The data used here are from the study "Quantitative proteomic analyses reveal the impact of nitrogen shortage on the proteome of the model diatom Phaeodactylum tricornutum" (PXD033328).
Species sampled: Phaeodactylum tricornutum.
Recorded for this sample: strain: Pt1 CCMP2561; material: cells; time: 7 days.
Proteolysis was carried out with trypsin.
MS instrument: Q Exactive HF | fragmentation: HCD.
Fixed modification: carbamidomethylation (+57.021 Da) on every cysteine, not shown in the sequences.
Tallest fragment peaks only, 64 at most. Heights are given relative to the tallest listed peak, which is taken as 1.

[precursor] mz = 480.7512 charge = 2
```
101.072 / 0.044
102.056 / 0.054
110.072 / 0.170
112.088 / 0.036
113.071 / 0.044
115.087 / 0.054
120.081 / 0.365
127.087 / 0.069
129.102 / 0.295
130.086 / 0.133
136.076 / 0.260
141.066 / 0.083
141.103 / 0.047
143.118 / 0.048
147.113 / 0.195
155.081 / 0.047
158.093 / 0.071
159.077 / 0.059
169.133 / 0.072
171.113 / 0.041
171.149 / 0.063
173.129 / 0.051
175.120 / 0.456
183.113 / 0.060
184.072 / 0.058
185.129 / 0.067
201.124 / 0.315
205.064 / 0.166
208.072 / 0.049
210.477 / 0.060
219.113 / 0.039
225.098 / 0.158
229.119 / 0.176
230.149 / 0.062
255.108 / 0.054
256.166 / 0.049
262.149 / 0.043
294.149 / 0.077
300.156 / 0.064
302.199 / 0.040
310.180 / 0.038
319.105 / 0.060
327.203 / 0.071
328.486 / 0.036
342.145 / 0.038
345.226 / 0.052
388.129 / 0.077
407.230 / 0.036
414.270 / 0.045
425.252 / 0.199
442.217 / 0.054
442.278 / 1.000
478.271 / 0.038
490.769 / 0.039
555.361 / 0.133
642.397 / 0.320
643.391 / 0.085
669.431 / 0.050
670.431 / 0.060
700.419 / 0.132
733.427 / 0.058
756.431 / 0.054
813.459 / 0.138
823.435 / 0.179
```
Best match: M(ox)GNSIPGLR
Reliability: 0.99
Formula: C39H69N13O13S
Calculated monoisotopic mass: 959.4859 Da
Error: +2.1 ppm
Intensity explained: 40%
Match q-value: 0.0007
Source protein: Dehydrogenase E1 component domain-containing protein (PTTT1_LOCUS30475, A0A8J9T6E4)
Position in protein: 29-37
Organism: Phaeodactylum tricornutum
Observed mass: 959.488 Da
Residues the ladder does not order: G7-L8
Peak annotations:
y4	442.278
y1	175.120
y6	642.397
y4-NH3	425.252
b2	205.064
y8	813.459
y5	555.361
b2-CH4SO	141.066
b4-H2O	388.129
y1-NH3	158.093
b3	319.105
b3-CH4SO	255.108
y7	756.431
y3	345.226
imm. R-NH3	112.088
y8²⁺	407.230